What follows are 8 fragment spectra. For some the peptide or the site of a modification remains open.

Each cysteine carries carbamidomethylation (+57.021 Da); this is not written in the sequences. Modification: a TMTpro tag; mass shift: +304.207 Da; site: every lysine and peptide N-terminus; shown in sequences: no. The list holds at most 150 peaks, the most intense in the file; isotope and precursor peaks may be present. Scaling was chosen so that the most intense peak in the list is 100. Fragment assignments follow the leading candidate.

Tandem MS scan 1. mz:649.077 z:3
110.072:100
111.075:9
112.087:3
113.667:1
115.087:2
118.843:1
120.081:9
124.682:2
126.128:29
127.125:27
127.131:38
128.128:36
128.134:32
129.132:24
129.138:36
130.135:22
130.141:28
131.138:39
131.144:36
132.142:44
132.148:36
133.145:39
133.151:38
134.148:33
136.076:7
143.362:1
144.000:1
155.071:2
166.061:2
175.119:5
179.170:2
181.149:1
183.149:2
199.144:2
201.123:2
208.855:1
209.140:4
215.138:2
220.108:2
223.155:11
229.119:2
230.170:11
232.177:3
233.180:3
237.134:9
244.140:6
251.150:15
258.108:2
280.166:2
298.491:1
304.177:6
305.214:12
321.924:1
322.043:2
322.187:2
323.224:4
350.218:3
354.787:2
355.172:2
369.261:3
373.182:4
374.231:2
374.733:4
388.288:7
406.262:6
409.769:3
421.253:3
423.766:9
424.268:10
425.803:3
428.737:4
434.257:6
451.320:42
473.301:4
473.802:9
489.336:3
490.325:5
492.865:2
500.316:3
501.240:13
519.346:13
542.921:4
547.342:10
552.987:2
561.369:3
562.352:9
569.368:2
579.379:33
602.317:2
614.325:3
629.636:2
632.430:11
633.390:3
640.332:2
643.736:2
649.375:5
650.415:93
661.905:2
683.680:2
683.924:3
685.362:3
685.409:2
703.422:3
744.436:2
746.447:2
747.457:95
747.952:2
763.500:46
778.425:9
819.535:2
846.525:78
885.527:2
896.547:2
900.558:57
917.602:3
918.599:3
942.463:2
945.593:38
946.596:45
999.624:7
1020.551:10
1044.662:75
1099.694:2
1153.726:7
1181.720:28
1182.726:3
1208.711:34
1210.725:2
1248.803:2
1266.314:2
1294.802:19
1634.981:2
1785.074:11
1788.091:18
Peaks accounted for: y1 +K = 451.320 | y2 +Q = 579.379 | y4 +LA = 763.500 | y5 +H = 900.558 | y6 +V = 999.624 | y6++ = 500.316 | b1 +T = 406.262 | b2 +L = 519.346 | b3 +L = 632.430 | b4 +D = 747.457 | b5 +V = 846.525 | b6 +V = 945.593 | b7 +V = 1044.662 | b8 +H = 1181.720 | b9 +L = 1294.802 | y2-H2O = 561.369 | y2-NH3 = 562.352 | y3-NH3 = 633.390 | a6 = 917.602 | a8 = 1153.726 | internal VV = 199.144 | internal LD-CO = 201.123 | internal VH-CO = 209.140 | internal HL-CO = 223.155 | internal LD = 229.119 | internal VH = 237.134 | internal HL = 251.150 | internal HLA = 322.187 | internal VHL = 350.218 | internal VHLA = 421.253 | imm. H = 110.072 | cleaved tag = 305.214 | tag reporter = 126.128 | tag reporter = 127.125 | tag reporter = 127.131 | tag reporter = 128.128 | tag reporter = 128.134 | tag reporter = 129.132 | tag reporter = 129.138 | tag reporter = 130.135 | tag reporter = 130.141 | tag reporter = 131.138 | tag reporter = 131.144 | tag reporter = 132.142 | tag reporter = 132.148 | tag reporter = 133.145 | tag reporter = 133.151 | tag reporter = 134.148 | imm. H isotope = 111.075 | a6 isotope = 918.599 | b6 isotope = 946.596 | b8 isotope = 1182.726
Possible identities:
  TLLDVVVHLAQK isolated at M+1 (confidence 99%)

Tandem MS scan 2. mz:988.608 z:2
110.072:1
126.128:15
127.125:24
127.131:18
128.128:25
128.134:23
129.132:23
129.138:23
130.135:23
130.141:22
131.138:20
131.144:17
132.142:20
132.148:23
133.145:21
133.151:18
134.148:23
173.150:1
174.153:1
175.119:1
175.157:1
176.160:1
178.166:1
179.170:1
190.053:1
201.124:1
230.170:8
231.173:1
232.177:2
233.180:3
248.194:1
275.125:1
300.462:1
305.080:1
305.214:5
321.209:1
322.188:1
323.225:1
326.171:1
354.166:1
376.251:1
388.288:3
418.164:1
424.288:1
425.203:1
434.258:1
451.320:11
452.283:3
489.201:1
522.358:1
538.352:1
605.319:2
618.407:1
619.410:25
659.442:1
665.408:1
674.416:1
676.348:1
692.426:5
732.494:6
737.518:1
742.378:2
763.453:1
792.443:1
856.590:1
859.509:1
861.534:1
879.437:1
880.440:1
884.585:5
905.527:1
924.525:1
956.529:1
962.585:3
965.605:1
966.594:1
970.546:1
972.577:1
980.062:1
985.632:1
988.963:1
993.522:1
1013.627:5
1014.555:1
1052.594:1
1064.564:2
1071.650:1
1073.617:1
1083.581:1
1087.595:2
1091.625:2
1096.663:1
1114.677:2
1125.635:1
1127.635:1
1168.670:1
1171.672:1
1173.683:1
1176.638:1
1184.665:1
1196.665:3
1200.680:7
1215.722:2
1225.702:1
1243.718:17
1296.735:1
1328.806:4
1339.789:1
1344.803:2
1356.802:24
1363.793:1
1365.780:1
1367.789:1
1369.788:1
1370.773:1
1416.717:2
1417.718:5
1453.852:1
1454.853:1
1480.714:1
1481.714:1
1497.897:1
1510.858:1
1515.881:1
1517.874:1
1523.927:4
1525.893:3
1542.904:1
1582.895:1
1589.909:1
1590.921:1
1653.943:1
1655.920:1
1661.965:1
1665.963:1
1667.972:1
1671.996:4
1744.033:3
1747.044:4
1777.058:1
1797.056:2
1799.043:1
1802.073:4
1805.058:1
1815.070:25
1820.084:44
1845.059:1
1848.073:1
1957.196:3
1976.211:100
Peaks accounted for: y1 +K = 451.320 | y2 +A = 522.358 | y3 +P = 619.410 | y4 +L = 732.494 | y5 +E = 861.534 | y6 +T = 962.585 | y7 +E = 1091.625 | y8 +K = 1523.927 | b1 +F = 452.283 | b2 +K = 884.585 | b3 +E = 1013.627 | b4 +T = 1114.677 | b5 +E = 1243.718 | b6 +L = 1356.802 | b7 +P = 1453.852 | y7-H2O = 1073.617 | b4-H2O = 1096.663 | b5-H2O = 1225.702 | a1 = 424.288 | a2 = 856.590 | a3 = 985.632 | a5 = 1215.722 | a6 = 1328.806 | internal KETE = 792.443 | cleaved tag = 305.214 | tag reporter = 126.128 | tag reporter = 127.125 | tag reporter = 127.131 | tag reporter = 128.128 | tag reporter = 128.134 | tag reporter = 129.132 | tag reporter = 129.138 | tag reporter = 130.135 | tag reporter = 130.141 | tag reporter = 131.138 | tag reporter = 131.144 | tag reporter = 132.142 | tag reporter = 132.148 | tag reporter = 133.145 | tag reporter = 133.151 | tag reporter = 134.148 | b7 isotope = 1454.853
Possible identities:
  FKETELPAK isolated at M+1 (confidence 95%)

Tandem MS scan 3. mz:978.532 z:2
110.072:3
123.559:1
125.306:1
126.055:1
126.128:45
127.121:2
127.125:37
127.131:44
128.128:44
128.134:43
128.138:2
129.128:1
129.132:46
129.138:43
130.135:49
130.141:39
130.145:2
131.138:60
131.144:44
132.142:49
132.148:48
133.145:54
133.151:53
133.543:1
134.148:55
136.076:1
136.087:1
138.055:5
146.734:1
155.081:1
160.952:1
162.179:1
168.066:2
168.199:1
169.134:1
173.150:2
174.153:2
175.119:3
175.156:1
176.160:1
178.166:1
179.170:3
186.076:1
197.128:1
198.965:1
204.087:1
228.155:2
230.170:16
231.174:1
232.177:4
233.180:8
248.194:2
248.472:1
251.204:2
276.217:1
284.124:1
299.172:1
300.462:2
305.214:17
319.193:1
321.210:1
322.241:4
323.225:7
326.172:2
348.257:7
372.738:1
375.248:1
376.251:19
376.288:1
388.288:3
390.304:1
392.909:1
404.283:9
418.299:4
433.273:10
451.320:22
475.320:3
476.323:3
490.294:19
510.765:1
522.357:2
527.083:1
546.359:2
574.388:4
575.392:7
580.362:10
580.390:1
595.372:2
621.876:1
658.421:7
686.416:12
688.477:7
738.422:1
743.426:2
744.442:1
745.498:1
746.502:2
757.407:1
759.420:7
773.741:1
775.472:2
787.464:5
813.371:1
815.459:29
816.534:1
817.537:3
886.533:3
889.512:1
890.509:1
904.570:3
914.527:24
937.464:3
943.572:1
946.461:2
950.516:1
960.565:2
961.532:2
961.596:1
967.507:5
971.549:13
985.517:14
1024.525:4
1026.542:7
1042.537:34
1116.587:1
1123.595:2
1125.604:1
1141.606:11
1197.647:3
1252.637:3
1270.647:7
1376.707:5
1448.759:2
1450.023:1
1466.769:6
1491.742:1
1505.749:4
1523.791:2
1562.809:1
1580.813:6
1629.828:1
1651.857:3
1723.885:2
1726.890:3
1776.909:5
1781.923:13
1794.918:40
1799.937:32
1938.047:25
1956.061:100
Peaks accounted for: y1 +K = 451.320 | y2 +E = 580.362 | y3 +Y = 743.426 | y5 +P(ox)E = 985.517 | y6 +G = 1042.537 | y7 +V = 1141.606 | y8 +E = 1270.647 | y10 +PV = 1466.769 | y11 +G = 1523.791 | y12 +G = 1580.813 | b1 +A = 376.251 | b2 +G = 433.273 | b3 +G = 490.294 | b5 +PV = 686.416 | b6 +E = 815.459 | b7 +V = 914.527 | b8 +G = 971.549 | b11 +P(ox)EY = 1376.707 | b12 +E = 1505.749 | y5-H2O = 967.507 | y6-H2O = 1024.525 | y7-H2O = 1123.595 | y8-H2O = 1252.637 | y10-H2O = 1448.759 | y12-H2O = 1562.809 | a1 = 348.257 | a5 = 658.421 | a6 = 787.464 | a7 = 886.533 | precursor = 1956.061 | internal PVE = 326.172 | imm. Y = 136.076 | cleaved tag = 305.214 | tag reporter = 126.128 | tag reporter = 127.121 | tag reporter = 127.125 | tag reporter = 127.131 | tag reporter = 128.128 | tag reporter = 128.134 | tag reporter = 128.138 | tag reporter = 129.128 | tag reporter = 129.132 | tag reporter = 129.138 | tag reporter = 130.135 | tag reporter = 130.141 | tag reporter = 130.145 | tag reporter = 131.138 | tag reporter = 131.144 | tag reporter = 132.142 | tag reporter = 132.148 | tag reporter = 133.145 | tag reporter = 133.151 | tag reporter = 134.148
Possible identities:
  AGGPVEVGP(ox)EYEK (confidence 40%)

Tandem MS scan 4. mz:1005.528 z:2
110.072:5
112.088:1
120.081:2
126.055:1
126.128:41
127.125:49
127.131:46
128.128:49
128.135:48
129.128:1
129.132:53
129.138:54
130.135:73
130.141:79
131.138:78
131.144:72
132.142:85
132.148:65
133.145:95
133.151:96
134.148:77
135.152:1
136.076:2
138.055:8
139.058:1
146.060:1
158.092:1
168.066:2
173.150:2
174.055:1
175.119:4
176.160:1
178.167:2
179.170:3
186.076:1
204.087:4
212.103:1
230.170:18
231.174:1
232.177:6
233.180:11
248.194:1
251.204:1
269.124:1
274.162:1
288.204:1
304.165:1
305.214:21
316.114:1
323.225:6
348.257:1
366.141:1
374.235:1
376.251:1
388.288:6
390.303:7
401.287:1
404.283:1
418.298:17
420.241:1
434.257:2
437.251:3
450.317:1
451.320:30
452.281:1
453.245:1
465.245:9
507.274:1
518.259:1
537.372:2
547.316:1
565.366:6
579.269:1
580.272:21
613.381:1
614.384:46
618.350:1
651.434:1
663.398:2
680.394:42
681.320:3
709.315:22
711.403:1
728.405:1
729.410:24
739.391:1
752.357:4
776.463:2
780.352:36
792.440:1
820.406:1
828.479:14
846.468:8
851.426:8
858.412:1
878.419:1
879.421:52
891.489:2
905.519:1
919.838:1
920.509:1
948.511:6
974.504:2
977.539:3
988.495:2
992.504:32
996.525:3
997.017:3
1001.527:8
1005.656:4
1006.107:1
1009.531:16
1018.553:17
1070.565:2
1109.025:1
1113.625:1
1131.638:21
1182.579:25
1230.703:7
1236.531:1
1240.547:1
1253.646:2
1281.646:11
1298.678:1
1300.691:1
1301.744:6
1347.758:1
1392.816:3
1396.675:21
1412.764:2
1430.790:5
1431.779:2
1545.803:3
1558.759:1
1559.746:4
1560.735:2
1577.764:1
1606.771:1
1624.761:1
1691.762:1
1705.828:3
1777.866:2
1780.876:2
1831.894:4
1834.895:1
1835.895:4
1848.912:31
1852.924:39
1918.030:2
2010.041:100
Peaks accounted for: y1 +K = 451.320 | y2 +Y = 614.384 | y3 +D = 729.410 | y4 +V = 828.479 | y5 +W(kyn) = 1018.553 | y6 +L = 1131.638 | y7 +V = 1230.703 | y8 +A = 1301.744 | y9 +E = 1430.790 | y10 +D = 1545.803 | b1 +C = 465.245 | b2 +D = 580.272 | b3 +E = 709.315 | b4 +A = 780.352 | b5 +V = 879.421 | b6 +L = 992.504 | b7 +W(kyn) = 1182.579 | b8 +V = 1281.646 | b9 +D = 1396.675 | b10 +Y = 1559.746 | y3-H2O = 711.403 | y5-NH3 = 1001.527 | y6-H2O = 1113.625 | y9-H2O = 1412.764 | a1 = 437.251 | a3 = 681.320 | a4 = 752.357 | a5 = 851.426 | a8 = 1253.646 | precursor-H2O++ = 996.525 | precursor = 2010.041 | internal LW(kyn) = 304.165 | internal DEA = 316.114 | internal LW(kyn)VD = 518.259 | imm. Y = 136.076 | cleaved tag = 305.214 | tag reporter = 126.128 | tag reporter = 127.125 | tag reporter = 127.131 | tag reporter = 128.128 | tag reporter = 128.135 | tag reporter = 129.128 | tag reporter = 129.132 | tag reporter = 129.138 | tag reporter = 130.135 | tag reporter = 130.141 | tag reporter = 131.138 | tag reporter = 131.144 | tag reporter = 132.142 | tag reporter = 132.148 | tag reporter = 133.145 | tag reporter = 133.151 | tag reporter = 134.148 | tag reporter = 135.152
Possible identities:
  CDEAVLW(kyn)VDYK (confidence 90%)

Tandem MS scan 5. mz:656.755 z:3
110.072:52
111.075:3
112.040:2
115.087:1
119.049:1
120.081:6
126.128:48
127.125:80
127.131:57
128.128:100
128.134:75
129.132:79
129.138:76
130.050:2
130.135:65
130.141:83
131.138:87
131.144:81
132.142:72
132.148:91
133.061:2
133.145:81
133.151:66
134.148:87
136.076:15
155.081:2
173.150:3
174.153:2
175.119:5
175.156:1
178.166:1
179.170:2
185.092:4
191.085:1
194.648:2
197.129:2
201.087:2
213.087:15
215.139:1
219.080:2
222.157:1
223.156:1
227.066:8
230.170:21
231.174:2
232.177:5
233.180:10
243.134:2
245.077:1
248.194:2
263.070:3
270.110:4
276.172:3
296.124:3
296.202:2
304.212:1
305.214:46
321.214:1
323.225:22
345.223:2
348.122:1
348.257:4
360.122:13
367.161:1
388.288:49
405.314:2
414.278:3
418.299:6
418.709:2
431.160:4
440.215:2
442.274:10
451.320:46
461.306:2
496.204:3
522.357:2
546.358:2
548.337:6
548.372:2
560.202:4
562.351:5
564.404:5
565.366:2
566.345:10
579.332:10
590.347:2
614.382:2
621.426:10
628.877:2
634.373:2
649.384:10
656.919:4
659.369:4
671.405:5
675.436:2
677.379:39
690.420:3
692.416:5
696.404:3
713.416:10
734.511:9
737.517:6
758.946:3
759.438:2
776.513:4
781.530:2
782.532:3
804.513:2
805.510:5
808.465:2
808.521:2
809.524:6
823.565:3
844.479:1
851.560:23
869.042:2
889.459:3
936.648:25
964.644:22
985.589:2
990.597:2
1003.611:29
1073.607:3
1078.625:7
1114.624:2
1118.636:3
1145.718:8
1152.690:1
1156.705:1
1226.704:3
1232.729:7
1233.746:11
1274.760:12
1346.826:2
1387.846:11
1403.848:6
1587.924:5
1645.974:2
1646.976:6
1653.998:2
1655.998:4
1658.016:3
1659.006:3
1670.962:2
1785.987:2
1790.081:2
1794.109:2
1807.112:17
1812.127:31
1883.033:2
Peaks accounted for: y1 +K = 451.320 | y2 +I = 564.404 | y3 +G = 621.426 | y4 +L = 734.511 | y7 +PGD = 1003.611 | b1 +K = 737.517 | b2 +N = 851.560 | b3 +I = 964.644 | b6 +PGD = 1233.746 | b7 +L = 1346.826 | b8 +G = 1403.848 | a2 = 823.565 | a3 = 936.648 | internal PGD = 270.110 | internal PGDLG = 440.215 | cleaved tag = 305.214 | tag reporter = 126.128 | tag reporter = 127.125 | tag reporter = 127.131 | tag reporter = 128.128 | tag reporter = 128.134 | tag reporter = 129.132 | tag reporter = 129.138 | tag reporter = 130.135 | tag reporter = 130.141 | tag reporter = 131.138 | tag reporter = 131.144 | tag reporter = 132.142 | tag reporter = 132.148 | tag reporter = 133.145 | tag reporter = 133.151 | tag reporter = 134.148
Possible identities:
  KNIPGDLGIK isolated at M+1 (confidence 99%)

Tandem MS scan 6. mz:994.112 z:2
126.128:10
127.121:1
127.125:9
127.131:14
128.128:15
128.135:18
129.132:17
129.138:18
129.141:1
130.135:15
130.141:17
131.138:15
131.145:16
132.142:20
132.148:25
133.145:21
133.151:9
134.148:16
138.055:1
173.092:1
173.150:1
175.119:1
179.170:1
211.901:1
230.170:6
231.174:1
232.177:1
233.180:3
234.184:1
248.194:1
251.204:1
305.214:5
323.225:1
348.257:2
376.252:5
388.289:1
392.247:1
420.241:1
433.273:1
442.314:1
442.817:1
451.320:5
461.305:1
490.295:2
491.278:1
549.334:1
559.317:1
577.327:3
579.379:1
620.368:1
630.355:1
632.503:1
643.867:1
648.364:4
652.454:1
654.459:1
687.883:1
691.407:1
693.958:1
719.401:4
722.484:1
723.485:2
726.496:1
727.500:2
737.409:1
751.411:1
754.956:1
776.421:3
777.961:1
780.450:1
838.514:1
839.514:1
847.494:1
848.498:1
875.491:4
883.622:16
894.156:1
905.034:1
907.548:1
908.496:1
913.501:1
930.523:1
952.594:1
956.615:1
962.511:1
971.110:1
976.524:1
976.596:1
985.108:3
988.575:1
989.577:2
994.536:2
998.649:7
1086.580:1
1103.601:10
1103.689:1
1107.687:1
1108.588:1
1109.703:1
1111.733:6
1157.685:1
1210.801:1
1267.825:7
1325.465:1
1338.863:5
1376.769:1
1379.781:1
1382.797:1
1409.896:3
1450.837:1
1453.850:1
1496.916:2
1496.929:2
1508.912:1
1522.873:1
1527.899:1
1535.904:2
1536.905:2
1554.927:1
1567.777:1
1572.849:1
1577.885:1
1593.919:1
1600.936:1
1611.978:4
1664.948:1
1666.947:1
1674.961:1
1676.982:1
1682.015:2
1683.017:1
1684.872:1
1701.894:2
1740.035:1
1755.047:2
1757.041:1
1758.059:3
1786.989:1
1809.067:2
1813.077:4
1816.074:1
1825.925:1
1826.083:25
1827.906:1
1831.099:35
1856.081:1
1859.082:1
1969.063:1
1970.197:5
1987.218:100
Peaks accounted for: y1 +K = 451.320 | y2 +K = 883.622 | y3 +D = 998.649 | y4 +L = 1111.733 | y5 +V = 1210.801 | y6 +G = 1267.825 | y7 +A = 1338.863 | y8 +A = 1409.896 | y9 +S = 1496.929 | b1 +A = 376.252 | b2 +N = 490.295 | b3 +S = 577.327 | b4 +A = 648.364 | b5 +A = 719.401 | b6 +G = 776.421 | b7 +V = 875.491 | b8 +L = 988.575 | b9 +D = 1103.601 | b10 +K = 1535.904 | b3-H2O = 559.317 | b4-H2O = 630.355 | b9-NH3 = 1086.580 | a1 = 348.257 | a3 = 549.334 | a4 = 620.368 | a5 = 691.407 | a7 = 847.494 | cleaved tag = 305.214 | tag reporter = 126.128 | tag reporter = 127.121 | tag reporter = 127.125 | tag reporter = 127.131 | tag reporter = 128.128 | tag reporter = 128.135 | tag reporter = 129.132 | tag reporter = 129.138 | tag reporter = 129.141 | tag reporter = 130.135 | tag reporter = 130.141 | tag reporter = 131.138 | tag reporter = 131.145 | tag reporter = 132.142 | tag reporter = 132.148 | tag reporter = 133.145 | tag reporter = 133.151 | tag reporter = 134.148 | a7 isotope = 848.498 | b8 isotope = 989.577 | b10 isotope = 1536.905
Possible identities:
  ANSAAGVLDKK isolated at M+1 (confidence 99%)

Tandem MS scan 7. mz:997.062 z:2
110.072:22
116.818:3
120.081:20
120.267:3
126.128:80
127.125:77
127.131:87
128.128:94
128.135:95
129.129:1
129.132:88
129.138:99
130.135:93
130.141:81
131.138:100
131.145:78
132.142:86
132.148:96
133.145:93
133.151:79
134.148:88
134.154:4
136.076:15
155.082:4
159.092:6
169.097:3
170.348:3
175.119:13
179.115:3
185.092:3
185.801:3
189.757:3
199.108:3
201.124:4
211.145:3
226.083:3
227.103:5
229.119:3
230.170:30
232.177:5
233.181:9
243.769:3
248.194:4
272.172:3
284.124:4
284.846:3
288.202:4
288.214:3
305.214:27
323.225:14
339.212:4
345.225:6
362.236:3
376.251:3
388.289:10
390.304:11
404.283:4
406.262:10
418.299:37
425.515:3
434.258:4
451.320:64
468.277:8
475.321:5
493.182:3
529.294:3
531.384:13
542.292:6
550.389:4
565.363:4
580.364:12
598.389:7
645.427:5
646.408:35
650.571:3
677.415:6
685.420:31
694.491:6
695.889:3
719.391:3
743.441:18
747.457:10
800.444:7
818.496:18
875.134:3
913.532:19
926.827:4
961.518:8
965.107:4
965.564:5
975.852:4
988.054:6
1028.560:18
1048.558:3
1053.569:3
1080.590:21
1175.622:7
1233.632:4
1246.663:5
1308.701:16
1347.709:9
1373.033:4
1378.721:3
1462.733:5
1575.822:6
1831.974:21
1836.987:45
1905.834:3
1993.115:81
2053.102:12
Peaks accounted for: y1 +K = 451.320 | y2 +F = 598.389 | y3 +S = 685.420 | y4 +D = 800.444 | y5 +L = 913.532 | y6 +N(deam) = 1028.560 | y7 +F = 1175.622 | y8 +A = 1246.663 | y9 +T = 1347.709 | y10 +D = 1462.733 | y11 +L = 1575.822 | b1 +L = 418.299 | b2 +L = 531.384 | b3 +D = 646.408 | b4 +T = 747.457 | b5 +A = 818.496 | b6 +F = 965.564 | b7 +N(deam) = 1080.590 | b9 +LD = 1308.701 | a1 = 390.304 | precursor-H2O++ = 988.054 | precursor = 1993.115 | internal LD-CO = 201.124 | internal LD = 229.119 | imm. F = 120.081 | cleaved tag = 305.214 | tag reporter = 126.128 | tag reporter = 127.125 | tag reporter = 127.131 | tag reporter = 128.128 | tag reporter = 128.135 | tag reporter = 129.129 | tag reporter = 129.132 | tag reporter = 129.138 | tag reporter = 130.135 | tag reporter = 130.141 | tag reporter = 131.138 | tag reporter = 131.145 | tag reporter = 132.142 | tag reporter = 132.148 | tag reporter = 133.145 | tag reporter = 133.151 | tag reporter = 134.148 | tag reporter = 134.154
Possible identities:
  LLDTAFN(deam)LDSFK (confidence 99%)

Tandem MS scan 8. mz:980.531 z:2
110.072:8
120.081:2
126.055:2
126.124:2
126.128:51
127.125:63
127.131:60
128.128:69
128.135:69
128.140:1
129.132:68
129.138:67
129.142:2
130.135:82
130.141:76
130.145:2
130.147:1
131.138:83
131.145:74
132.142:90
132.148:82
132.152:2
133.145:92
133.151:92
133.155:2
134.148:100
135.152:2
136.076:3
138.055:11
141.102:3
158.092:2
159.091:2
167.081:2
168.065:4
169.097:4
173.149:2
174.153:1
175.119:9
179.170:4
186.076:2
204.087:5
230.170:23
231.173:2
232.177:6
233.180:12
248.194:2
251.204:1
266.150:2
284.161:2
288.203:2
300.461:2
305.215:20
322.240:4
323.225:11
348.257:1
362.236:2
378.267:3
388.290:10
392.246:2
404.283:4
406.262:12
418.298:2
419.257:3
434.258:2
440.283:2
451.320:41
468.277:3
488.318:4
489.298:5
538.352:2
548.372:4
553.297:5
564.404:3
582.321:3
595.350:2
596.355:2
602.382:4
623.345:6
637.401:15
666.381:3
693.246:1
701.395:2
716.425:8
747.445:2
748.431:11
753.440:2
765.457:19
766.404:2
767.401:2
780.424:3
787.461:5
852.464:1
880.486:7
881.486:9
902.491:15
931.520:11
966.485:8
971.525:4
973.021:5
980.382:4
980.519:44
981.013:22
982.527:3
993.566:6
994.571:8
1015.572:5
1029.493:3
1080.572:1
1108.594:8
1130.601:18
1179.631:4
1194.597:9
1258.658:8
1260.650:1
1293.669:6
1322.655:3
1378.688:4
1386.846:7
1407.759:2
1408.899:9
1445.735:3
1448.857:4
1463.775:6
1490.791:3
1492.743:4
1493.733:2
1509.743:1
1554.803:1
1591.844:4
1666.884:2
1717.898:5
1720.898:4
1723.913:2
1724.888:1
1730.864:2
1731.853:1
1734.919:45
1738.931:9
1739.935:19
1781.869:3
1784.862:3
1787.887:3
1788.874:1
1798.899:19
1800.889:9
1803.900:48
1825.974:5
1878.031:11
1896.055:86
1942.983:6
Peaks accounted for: y1 +K = 451.320 | y2 +W = 637.401 | y3 +Q = 765.457 | y4 +D = 880.486 | y5 +I = 993.566 | y6 +D = 1108.594 | y7 +A = 1179.631 | y8 +N = 1293.669 | b1 +T = 406.262 | b2 +M(ox) = 553.297 | b3 +L = 666.381 | b4 +N = 780.424 | b6 +AD = 966.485 | b8 +ID = 1194.597 | b9 +Q = 1322.655 | y3-H2O = 747.445 | y3-NH3 = 748.431 | b2-CH4SO = 489.298 | b3-CH4SO = 602.382 | b4-CH4SO = 716.425 | b5-CH4SO = 787.461 | b6-CH4SO = 902.491 | b7-CH4SO = 1015.572 | b8-CH4SO = 1130.601 | b9-CH4SO = 1258.658 | a1 = 378.267 | imm. W = 159.091 | cleaved tag = 305.215 | tag reporter = 126.124 | tag reporter = 126.128 | tag reporter = 127.125 | tag reporter = 127.131 | tag reporter = 128.128 | tag reporter = 128.135 | tag reporter = 128.140 | tag reporter = 129.132 | tag reporter = 129.138 | tag reporter = 129.142 | tag reporter = 130.135 | tag reporter = 130.141 | tag reporter = 130.145 | tag reporter = 130.147 | tag reporter = 131.138 | tag reporter = 131.145 | tag reporter = 132.142 | tag reporter = 132.148 | tag reporter = 132.152 | tag reporter = 133.145 | tag reporter = 133.151 | tag reporter = 133.155 | tag reporter = 134.148 | tag reporter = 135.152 | y4 isotope = 881.486 | y5 isotope = 994.571
Possible identities:
  TM(ox)LNADIDQWK isolated at M+1 (confidence 99%)

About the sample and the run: Sample source (organism): Python bivittatus. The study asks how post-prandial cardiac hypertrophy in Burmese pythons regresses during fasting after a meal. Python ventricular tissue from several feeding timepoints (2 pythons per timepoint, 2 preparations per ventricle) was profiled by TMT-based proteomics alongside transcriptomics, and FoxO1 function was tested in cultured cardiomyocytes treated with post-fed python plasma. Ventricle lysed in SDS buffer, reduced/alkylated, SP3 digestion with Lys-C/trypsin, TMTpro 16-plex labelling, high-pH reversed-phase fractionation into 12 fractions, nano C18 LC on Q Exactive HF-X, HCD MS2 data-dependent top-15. Peptides were produced with trypsin as the protease. The mass spectrometer was Q Exactive HF-X. Processing: isotope clusters collapsed and converted to charge 1; other peaks left as measured.